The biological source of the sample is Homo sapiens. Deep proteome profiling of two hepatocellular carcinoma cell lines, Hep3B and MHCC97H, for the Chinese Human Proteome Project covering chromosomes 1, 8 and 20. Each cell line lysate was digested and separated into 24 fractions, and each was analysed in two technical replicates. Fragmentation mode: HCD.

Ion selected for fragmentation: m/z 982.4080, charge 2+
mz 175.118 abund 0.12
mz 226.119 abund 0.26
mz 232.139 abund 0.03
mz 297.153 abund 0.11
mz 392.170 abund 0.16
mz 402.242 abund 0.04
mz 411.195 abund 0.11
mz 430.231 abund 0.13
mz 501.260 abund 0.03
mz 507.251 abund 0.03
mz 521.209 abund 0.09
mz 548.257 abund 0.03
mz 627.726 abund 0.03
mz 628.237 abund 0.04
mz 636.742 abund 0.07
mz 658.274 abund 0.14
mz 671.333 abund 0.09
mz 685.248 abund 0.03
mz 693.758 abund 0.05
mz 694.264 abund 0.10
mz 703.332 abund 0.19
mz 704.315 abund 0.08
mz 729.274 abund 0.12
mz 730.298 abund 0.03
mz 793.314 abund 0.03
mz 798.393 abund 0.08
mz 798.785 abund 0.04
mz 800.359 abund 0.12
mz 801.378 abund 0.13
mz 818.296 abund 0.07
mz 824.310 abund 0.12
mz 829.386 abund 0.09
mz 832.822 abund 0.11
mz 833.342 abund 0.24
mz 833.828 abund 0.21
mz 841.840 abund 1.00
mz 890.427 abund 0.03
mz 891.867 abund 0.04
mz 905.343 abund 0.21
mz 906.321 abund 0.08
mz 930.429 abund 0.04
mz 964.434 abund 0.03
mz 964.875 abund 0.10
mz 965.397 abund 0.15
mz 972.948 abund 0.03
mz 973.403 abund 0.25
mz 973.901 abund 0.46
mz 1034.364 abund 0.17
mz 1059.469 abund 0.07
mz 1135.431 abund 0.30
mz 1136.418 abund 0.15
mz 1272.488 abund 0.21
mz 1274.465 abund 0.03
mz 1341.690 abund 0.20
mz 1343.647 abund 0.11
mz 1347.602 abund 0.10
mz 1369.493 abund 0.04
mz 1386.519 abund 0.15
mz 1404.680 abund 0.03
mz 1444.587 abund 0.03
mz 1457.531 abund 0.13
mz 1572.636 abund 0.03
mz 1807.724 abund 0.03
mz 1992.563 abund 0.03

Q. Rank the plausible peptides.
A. [-17.0265]-QAVPQANHTESC[+57.0215]HEC[+57.0215]GR (prob. 0.99)

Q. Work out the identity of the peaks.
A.
- 175.118: y1
- 226.119: internal PQ
- 232.139: y2
- 297.153: internal PQA
- 392.170: y3
- 411.195: internal PQAN
- 507.251: b5
- 521.209: y4
- 548.257: internal PQANH
- 627.726: y10-H2O²⁺
- 628.237: y10-NH3²⁺
- 636.742: y10²⁺
- 658.274: y5
- 685.248: y11-NH3²⁺
- 693.758: y11²⁺
- 729.274: y12²⁺
- 793.314: y13²⁺
- 818.296: y6
- 829.386: b8
- 832.822: y14-H2O²⁺
- 833.342: y14-NH3²⁺
- 841.840: y14²⁺
- 905.343: y7
- 930.429: b9
- 973.403: precursor-H2O²⁺
- 973.901: precursor-NH3²⁺
- 1034.364: y8
- 1059.469: b10
- 1135.431: y9
- 1272.488: y10
- 1369.493: y11-NH3
- 1386.519: y11
- 1457.531: y12
- 1572.636: b14